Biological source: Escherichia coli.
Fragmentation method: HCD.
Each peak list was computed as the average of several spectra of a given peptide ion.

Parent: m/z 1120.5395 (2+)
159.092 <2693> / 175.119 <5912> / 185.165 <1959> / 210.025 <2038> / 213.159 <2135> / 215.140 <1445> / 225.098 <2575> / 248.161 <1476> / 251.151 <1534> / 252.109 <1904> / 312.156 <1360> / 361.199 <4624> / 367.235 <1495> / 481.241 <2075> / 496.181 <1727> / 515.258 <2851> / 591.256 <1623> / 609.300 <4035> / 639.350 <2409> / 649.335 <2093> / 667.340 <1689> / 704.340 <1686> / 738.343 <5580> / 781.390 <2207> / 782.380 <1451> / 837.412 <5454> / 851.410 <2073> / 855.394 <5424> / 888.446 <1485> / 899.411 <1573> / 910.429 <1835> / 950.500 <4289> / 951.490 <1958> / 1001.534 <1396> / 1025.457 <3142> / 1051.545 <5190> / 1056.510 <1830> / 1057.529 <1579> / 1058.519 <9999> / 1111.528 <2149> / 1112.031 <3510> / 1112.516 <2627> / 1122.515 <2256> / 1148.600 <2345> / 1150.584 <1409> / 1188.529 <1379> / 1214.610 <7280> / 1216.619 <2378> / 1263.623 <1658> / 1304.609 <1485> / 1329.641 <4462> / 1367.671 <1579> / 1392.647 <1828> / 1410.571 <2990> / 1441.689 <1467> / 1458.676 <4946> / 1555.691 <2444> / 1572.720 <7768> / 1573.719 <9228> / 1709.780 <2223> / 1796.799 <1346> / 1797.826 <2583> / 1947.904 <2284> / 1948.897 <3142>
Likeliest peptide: ESWQDKVEVLSAGADDYVTK
Estimated probability: 60%
Also possible: VDLSTFSDEEVM[Oxidation]RLAENLR 10%
Annotation under the best match: {"W immonium": 159.092, "y(2)+": 248.161, "y(8)-NH3+": 851.410, "b(7)-H2O+": 855.394, "y(17)-H2O++": 910.429, "prec-H2O++": 1111.528, "prec-NH3++": 1112.031, "prec-NH3++ isotope": 1112.516, "y(11)-NH3+": 1122.515, "b(10)+": 1214.610, "y(13)+": 1367.671}